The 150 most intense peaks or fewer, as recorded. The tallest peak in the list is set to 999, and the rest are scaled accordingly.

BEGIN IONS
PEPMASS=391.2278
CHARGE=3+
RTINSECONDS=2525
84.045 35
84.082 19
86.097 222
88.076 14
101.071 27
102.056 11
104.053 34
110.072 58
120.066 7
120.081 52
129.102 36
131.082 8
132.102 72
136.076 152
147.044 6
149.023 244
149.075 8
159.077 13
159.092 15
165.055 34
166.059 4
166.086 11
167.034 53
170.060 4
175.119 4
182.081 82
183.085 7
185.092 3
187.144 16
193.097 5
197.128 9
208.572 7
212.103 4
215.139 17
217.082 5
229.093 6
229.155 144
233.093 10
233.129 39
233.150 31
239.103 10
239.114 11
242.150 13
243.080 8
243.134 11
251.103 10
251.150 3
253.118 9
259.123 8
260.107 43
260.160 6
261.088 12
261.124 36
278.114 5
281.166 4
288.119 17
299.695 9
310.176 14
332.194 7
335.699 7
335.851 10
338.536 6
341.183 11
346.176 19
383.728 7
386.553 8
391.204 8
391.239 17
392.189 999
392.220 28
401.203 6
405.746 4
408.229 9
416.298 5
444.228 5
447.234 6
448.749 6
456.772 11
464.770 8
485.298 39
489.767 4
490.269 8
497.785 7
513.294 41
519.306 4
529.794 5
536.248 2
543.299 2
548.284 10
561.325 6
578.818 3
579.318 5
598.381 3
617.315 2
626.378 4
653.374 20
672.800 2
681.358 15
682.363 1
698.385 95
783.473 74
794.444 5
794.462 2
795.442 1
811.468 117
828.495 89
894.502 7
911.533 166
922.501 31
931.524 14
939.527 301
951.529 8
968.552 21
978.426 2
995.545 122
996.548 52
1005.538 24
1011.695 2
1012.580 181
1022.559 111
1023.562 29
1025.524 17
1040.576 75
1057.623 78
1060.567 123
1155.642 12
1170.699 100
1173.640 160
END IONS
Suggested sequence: TRFRHLQTL (prob. 0.99)
Modified residues: none; Chemical formula: C52H86N18O13; Calculated mass: 1170.6622 Da; Intensity explained: 34%; Measured neutral mass: 1170.662 Da; Order not fixed by the main ion series: T1-R4
Peak assignments:
- imm. Q-NH3, 84.045
- imm. L/I, 86.097
- imm. Q, 101.071
- imm. H, 110.072
- imm. F, 120.081
- y1, 132.102
- y2-H2O, 215.139
- y2, 233.150
- b4^2, 281.166
- b5-NH3^2, 341.183
- b4, 561.325
- b5-NH3, 681.358
- b5-NH3+i, 682.363
- b5, 698.385
- a6, 783.473
- b6-NH3, 794.444
- b6-NH3+i, 795.442
- b6, 811.468
- a7, 911.533
- b7-NH3, 922.501
- b7, 939.527
- a8, 1012.580
- b8-H2O, 1022.559
- b8-H2O+i, 1023.562
- b8, 1040.576

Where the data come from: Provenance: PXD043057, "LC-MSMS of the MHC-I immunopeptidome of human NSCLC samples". Sample organism: Homo sapiens. The sample: material: lung tumor tissue; clinical group: non-small cell lung carcinoma; extract: MHC class I immunoprecipitation (W6/32), eluted peptides. The peptides under study were measured in the absence of a protease digestion step. For these measurements the instrument was orbitrap.